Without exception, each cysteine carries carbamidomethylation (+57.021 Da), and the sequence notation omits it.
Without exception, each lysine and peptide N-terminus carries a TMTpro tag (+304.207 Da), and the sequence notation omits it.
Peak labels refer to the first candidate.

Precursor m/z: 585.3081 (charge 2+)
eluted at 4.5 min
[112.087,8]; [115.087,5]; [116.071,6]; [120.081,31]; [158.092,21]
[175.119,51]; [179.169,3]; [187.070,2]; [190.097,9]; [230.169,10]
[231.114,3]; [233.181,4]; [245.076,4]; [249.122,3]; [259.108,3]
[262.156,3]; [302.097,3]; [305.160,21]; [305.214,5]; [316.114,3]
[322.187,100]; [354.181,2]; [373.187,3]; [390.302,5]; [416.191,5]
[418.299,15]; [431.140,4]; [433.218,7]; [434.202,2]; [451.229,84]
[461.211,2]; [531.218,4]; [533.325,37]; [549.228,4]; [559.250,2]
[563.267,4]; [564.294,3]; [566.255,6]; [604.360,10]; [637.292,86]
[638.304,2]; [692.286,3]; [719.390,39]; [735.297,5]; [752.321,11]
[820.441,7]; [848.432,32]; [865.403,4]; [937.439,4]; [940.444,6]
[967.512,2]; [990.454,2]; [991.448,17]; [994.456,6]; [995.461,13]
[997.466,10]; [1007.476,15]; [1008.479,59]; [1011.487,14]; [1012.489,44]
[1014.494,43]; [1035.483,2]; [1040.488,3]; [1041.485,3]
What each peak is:
175.119  y1
322.187  y2
451.229  y3
566.255  y4
637.292  y5
752.321  y6
418.299  b1
533.325  b2
604.360  b3
719.390  b4
848.432  b5
158.092  y1-NH3
305.160  y2-NH3
433.218  y3-H2O
434.202  y3-NH3
549.228  y4-NH3
735.297  y6-NH3
390.302  a1
820.441  a5
187.070  int. DA
245.076  int. DE
302.097  int. DAD
316.114  int. ADE
431.140  int. DADE
112.087  imm R-NH3
120.081  imm F
305.214  whole tag
Peptide: LDADEFR
Estimated confidence: near certain
PTMs: only the fixed ones
Molecular formula: C45[13C]7H81N11[15N]2O17
Precursor error: -2.8 ppm
Backbone bonds with an ion: 6 of 6
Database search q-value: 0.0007
Protein's organism: Homo sapiens
Termini: one end was not made by the enzyme
Residues the ladder does not order: none

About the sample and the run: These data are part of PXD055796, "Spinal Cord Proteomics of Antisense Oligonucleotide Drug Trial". Taxonomy: Homo sapiens. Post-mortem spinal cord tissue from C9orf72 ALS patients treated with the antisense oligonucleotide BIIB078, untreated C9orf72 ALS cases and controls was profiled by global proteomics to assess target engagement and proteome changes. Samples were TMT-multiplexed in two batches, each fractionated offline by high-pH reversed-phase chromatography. The sample: run type: fraction series; material: spinal cord tissue; extract: high-pH reversed-phase peptide fraction; fraction: 43. The protease here was trypsin. Setup: Orbitrap Astral, HCD.